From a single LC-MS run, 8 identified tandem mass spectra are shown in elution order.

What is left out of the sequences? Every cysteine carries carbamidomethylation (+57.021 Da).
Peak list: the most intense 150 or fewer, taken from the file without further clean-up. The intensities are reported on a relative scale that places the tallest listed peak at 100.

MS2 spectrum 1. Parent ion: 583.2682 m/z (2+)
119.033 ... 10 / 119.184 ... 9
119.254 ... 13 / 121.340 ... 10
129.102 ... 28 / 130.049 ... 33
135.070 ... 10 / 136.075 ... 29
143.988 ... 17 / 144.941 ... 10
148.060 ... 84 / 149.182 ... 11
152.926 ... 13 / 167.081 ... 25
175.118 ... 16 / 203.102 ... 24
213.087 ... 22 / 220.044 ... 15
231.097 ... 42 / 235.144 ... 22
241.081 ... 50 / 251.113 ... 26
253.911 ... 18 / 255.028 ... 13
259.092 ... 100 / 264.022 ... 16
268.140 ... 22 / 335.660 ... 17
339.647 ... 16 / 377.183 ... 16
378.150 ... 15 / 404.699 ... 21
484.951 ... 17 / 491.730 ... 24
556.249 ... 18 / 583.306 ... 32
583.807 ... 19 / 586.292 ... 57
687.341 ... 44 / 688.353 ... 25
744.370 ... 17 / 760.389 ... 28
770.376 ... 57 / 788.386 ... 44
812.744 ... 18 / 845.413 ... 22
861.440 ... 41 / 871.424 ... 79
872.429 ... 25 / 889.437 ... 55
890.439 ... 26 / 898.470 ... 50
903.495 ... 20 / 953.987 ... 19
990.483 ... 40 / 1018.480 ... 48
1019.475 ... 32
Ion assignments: 148.060 -> y1, 378.150 -> y3, 586.292 -> b5, 687.341 -> b6, 788.386 -> b7, 889.437 -> b8, 1018.480 -> b9, 130.049 -> y1-H2O, 259.092 -> y2-H2O, 335.660 -> b6-NH3(2+), 770.376 -> b7-H2O, 871.424 -> b8-H2O, 760.389 -> a7, 861.440 -> a8, 990.483 -> a9, 203.102 -> int. TT, 213.087 -> int. TE-H2O, 231.097 -> int. TE, 872.429 -> b8-H2O+i, 890.439 -> b8+i, 1019.475 -> b9+i
Ranking:
  SRLNDTTTEE (prob. 0.99)
Error: -3.4 ppm | Protein: Amino acid permease-associated region (Fjoh_1930, A5FIK7) | Organism: Flavobacterium johnsoniae

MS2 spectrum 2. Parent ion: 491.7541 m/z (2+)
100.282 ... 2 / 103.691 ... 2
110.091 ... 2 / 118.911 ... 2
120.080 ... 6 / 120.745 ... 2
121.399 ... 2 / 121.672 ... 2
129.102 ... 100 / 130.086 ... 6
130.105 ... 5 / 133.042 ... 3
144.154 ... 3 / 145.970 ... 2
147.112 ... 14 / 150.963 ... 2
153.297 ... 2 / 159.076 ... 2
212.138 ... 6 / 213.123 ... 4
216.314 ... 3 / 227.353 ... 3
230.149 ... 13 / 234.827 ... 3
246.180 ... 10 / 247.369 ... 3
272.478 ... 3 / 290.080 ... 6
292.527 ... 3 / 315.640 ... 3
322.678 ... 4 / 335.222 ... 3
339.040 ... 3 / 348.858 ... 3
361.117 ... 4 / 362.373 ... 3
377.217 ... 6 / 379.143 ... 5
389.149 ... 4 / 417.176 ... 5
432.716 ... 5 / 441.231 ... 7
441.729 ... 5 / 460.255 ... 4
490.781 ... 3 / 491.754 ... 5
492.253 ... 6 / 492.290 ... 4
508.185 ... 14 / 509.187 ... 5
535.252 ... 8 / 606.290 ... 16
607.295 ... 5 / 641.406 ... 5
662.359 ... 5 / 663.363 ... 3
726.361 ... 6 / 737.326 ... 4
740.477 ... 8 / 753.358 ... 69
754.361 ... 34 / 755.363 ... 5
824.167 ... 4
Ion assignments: 147.112 -> y1, 246.180 -> y2, 535.252 -> y4, 606.290 -> y5, 753.358 -> y6, 441.231 -> y7(2+), 230.149 -> b2, 377.217 -> b3, 737.326 -> b6, 129.102 -> y1-H2O, 130.086 -> y1-NH3, 432.716 -> y7-NH3(2+), 212.138 -> b2-H2O, 213.123 -> b2-NH3, 491.754 -> p(2+), 290.080 -> int. CE, 361.117 -> int. ACE, 379.143 -> int. FAC, 389.149 -> int. CEV, 508.185 -> int. FACE, 120.080 -> Imm-F, 133.042 -> Imm-C(cam), 130.105 -> y1-H2O+i, 441.729 -> y7(2+)+i, 509.187 -> int. FACE+i, 607.295 -> y5+i, 754.361 -> y6+i, 755.363 -> y6+2i
Ranking:
  TKFACEVK (prob. 0.99)
Error: -1.7 ppm

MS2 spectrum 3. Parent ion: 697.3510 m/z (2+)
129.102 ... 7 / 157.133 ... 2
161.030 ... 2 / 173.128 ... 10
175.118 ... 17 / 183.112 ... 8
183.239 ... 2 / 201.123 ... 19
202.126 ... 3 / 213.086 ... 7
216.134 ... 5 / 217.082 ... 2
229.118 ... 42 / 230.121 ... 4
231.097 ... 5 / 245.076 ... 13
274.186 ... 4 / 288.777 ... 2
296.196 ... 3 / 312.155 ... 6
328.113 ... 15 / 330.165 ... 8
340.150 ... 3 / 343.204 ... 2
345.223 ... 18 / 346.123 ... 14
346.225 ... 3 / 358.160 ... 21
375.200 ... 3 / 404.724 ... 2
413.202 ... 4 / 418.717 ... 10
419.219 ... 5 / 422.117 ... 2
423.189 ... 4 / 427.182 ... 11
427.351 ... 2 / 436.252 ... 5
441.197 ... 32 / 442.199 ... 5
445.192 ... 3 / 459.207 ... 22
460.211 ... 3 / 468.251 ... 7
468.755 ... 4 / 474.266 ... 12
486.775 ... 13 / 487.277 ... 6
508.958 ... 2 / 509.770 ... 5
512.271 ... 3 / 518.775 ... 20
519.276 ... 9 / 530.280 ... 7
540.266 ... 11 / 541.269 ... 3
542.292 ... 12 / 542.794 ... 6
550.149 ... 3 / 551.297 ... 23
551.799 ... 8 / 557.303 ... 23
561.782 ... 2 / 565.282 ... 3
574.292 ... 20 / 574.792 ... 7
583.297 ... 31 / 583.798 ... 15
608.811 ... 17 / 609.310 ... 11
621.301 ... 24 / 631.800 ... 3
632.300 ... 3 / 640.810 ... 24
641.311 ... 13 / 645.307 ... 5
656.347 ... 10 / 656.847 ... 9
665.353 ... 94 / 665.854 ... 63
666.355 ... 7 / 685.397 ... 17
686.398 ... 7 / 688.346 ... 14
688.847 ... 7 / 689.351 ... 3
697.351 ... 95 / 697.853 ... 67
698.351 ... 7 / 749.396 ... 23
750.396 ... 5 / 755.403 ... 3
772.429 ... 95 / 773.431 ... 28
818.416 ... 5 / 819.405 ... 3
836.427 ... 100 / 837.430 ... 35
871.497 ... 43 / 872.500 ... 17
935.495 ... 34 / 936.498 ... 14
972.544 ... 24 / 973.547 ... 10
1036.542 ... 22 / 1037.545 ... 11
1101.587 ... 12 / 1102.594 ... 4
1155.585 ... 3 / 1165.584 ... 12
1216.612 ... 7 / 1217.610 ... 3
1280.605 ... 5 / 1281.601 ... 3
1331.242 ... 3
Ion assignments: 175.118 -> y1, 274.186 -> y2, 345.223 -> y3, 474.266 -> y4, 621.301 -> y5, 749.396 -> y6, 375.200 -> y6(2+), 836.427 -> y7, 418.717 -> y7(2+), 935.495 -> y8, 468.251 -> y8(2+), 1036.542 -> y9, 518.775 -> y9(2+), 1165.584 -> y10, 583.297 -> y10(2+), 1280.605 -> y11, 640.810 -> y11(2+), 229.118 -> b2, 358.160 -> b3, 459.207 -> b4, 645.307 -> b6, 557.303 -> y5-CH4SO, 685.397 -> y6-CH4SO, 343.204 -> y6-CH4SO(2+), 772.429 -> y7-CH4SO, 818.416 -> y7-H2O, 819.405 -> y7-NH3, 871.497 -> y8-CH4SO, 436.252 -> y8-CH4SO(2+), 972.544 -> y9-CH4SO, 486.775 -> y9-CH4SO(2+), 509.770 -> y9-H2O(2+), 1101.587 -> y10-CH4SO, 551.297 -> y10-CH4SO(2+), 574.292 -> y10-H2O(2+), 1216.612 -> y11-CH4SO, 608.811 -> y11-CH4SO(2+), 631.800 -> y11-H2O(2+), 632.300 -> y11-NH3(2+), 340.150 -> b3-H2O, 441.197 -> b4-H2O, 540.266 -> b5-H2O, 1155.585 -> b11-CH4SO, 201.123 -> a2, 330.165 -> a3, 665.353 -> p-CH4SO(2+), 688.346 -> p-H2O(2+), 697.351 -> p(2+), 213.086 -> int. ET-H2O, 216.134 -> int. SK, 217.082 -> int. DE-CO, 231.097 -> int. ET, 245.076 -> int. DE, 328.113 -> int. DET-H2O, 346.123 -> int. DET, 445.192 -> int. DETV, 202.126 -> a2+i, 230.121 -> b2+i, 346.225 -> y3+i, 419.219 -> y7(2+)+i, 442.199 -> b4-H2O+i, 460.211 -> b4+i, 468.755 -> y8(2+)+i, 487.277 -> y9-CH4SO(2+)+i, 519.276 -> y9(2+)+i, 541.269 -> b5-H2O+i, 551.799 -> y10-CH4SO(2+)+i, 574.792 -> y10-H2O(2+)+i, 583.798 -> y10(2+)+i, 609.310 -> y11-CH4SO(2+)+i, 641.311 -> y11(2+)+i, 665.854 -> p-CH4SO(2+)+i, 666.355 -> p-CH4SO(2+)+2i, 686.398 -> y6-CH4SO+i, 688.847 -> p-H2O(2+)+i, 689.351 -> p-H2O(2+)+2i, 697.853 -> p(2+)+i, 698.351 -> p(2+)+2i, 750.396 -> y6+i, 773.431 -> y7-CH4SO+i, 837.430 -> y7+i, 872.500 -> y8-CH4SO+i, 936.498 -> y8+i, 973.547 -> y9-CH4SO+i, 1037.545 -> y9+i, 1102.594 -> y10-CH4SO+i, 1217.610 -> y11-CH4SO+i, 1281.601 -> y11+i
Ranking:
  LDETVSKM[Oxidation]EAVR (prob. 0.99)
Error: -3.2 ppm | Protein: TonB-dependent receptor (Fjoh_1260, A5FKG9) | Organism: Flavobacterium johnsoniae

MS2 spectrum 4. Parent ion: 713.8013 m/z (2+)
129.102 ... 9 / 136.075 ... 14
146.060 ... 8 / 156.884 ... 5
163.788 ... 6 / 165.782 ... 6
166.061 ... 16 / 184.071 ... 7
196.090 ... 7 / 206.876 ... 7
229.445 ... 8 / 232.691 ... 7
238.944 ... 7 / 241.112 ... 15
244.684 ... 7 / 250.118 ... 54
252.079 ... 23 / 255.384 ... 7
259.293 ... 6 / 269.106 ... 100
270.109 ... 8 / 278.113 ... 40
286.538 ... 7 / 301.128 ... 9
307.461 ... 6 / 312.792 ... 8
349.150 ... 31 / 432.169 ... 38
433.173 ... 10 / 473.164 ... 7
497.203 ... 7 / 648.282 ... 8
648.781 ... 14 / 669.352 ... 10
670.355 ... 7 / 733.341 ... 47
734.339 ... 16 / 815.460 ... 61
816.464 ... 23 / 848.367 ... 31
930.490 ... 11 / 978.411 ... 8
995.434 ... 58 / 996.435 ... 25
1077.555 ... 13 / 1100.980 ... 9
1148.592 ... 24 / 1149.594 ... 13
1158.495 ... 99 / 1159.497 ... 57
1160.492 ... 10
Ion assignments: 733.341 -> y7, 848.367 -> y8, 995.434 -> y9, 1158.495 -> y10, 648.282 -> y11(2+), 269.106 -> b2, 432.169 -> b3, 978.411 -> y9-NH3, 241.112 -> a2, 301.128 -> int. HY, 136.075 -> Imm-Y, 270.109 -> b2+i, 433.173 -> b3+i, 734.339 -> y7+i, 996.435 -> y9+i, 1159.497 -> y10+i, 1160.492 -> y10+2i
Ranking:
  MHYFDGGNCIGR (prob. 0.90)
Error: -2.6 ppm | Protein: Single-stranded DNA-binding protein (Fjoh_1538, A5FJQ5) | Organism: Flavobacterium johnsoniae

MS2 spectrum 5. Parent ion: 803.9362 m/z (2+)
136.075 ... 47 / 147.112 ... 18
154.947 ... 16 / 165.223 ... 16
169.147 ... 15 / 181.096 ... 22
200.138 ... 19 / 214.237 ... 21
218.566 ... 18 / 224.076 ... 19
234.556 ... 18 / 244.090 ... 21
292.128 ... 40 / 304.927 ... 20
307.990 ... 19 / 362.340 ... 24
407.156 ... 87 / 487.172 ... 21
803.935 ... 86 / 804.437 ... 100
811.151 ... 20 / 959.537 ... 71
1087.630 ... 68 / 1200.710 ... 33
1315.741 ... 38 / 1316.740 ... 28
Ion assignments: 147.112 -> y1, 959.537 -> y8, 1087.630 -> y9, 1200.710 -> y10, 1315.741 -> y11, 292.128 -> b2, 407.156 -> b3, 803.935 -> p(2+), 200.138 -> int. AK, 244.090 -> int. QD, 136.075 -> Imm-Y, 804.437 -> p(2+)+i, 1316.740 -> y11+i
Ranking:
  YQDIKLEELEAKK (prob. 0.90)
Error: -2.2 ppm | Protein: Uncharacterized protein (Fjoh_0504, A5FMM2) | Organism: Flavobacterium johnsoniae

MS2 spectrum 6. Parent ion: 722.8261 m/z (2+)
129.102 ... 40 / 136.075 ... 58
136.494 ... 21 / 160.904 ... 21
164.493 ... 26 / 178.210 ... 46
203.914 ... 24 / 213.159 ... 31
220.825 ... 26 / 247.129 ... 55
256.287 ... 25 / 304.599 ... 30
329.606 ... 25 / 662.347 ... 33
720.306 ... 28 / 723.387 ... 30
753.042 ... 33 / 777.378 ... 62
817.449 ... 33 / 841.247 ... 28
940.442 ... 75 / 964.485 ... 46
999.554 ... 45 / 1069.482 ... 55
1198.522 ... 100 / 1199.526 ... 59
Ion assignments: 247.129 -> y2, 662.347 -> b6, 777.378 -> b7, 940.442 -> b8, 1069.482 -> b9, 1198.522 -> b10, 136.075 -> Imm-Y, 1199.526 -> b10+i
Ranking:
  KVGDYVDYEEID (prob. 0.90)
Error: -2.0 ppm | Protein: DUF4834 family protein (Fjoh_2423, A5FH63) | Organism: Flavobacterium johnsoniae

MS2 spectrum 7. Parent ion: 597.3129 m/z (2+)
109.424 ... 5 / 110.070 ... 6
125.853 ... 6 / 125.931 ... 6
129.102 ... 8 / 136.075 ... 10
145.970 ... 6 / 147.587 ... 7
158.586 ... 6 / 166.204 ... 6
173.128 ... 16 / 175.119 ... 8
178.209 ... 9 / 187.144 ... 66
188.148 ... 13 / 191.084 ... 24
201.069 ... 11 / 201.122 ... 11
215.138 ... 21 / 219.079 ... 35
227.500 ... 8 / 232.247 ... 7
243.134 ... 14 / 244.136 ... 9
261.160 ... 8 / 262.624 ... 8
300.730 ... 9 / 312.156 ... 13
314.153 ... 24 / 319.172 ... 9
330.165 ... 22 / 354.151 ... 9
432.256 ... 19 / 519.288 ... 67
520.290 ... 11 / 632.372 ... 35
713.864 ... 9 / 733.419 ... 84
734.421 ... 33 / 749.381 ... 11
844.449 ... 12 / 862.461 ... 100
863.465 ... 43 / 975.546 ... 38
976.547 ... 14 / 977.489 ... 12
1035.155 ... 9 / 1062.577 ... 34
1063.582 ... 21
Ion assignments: 175.119 -> y1, 319.172 -> y3, 432.256 -> y4, 519.288 -> y5, 632.372 -> y6, 733.419 -> y7, 862.461 -> y8, 975.546 -> y9, 1062.577 -> y10, 219.079 -> b2, 844.449 -> y8-H2O, 201.069 -> b2-H2O, 314.153 -> b3-H2O, 191.084 -> a2, 173.128 -> int. SI-CO, 187.144 -> int. TI-CO, 201.122 -> int. SI, 215.138 -> int. TI, 243.134 -> int. IE, 312.156 -> int. SIE-H2O, 330.165 -> int. SIE, 188.148 -> int. TI-CO+i, 520.290 -> y5+i, 734.421 -> y7+i, 863.465 -> y8+i, 976.547 -> y9+i, 1063.582 -> y10+i
Ranking:
  MSIETISLSGR (prob. 0.99)
Error: -0.8 ppm | Protein: NADH-quinone oxidoreductase subunit I (nuoI, A5FKJ9) | Organism: Flavobacterium johnsoniae

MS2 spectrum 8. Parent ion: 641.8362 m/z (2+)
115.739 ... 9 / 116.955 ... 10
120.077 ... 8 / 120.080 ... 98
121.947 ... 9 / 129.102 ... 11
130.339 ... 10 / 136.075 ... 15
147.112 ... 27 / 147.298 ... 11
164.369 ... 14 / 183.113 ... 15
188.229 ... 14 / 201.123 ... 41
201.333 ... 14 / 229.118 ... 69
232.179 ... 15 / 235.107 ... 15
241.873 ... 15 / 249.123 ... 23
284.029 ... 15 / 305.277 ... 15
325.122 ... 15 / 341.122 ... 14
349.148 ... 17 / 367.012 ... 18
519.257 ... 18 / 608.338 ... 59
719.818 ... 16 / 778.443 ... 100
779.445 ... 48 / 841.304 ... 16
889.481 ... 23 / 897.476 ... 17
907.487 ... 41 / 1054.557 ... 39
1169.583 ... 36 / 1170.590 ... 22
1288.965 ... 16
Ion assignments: 147.112 -> y1, 608.338 -> y5, 778.443 -> y7, 907.487 -> y8, 1054.557 -> y9, 1169.583 -> y10, 229.118 -> b2, 129.102 -> y1-H2O, 889.481 -> y8-H2O, 201.123 -> a2, 349.148 -> int. SNF, 120.080 -> Imm-F, 779.445 -> y7+i, 1170.590 -> y10+i
Ranking:
  IDFEGISNFIK (prob. 0.99)
Error: -2.1 ppm | Protein: UvrABC system protein A (Fjoh_4509, A5FBB4) | Organism: Flavobacterium johnsoniae

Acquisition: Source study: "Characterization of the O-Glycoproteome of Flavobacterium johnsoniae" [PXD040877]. Sample: Flavobacterium johnsoniae UW101. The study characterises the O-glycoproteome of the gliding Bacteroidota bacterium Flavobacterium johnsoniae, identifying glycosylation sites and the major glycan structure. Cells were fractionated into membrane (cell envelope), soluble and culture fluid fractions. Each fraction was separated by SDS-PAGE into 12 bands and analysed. Conditions of this sample: strain: UW101; extract: SDS-PAGE gel bands, trypsin digest. Digestion enzyme: trypsin. The mass spectrometer used for acquisition was Orbitrap Fusion Lumos.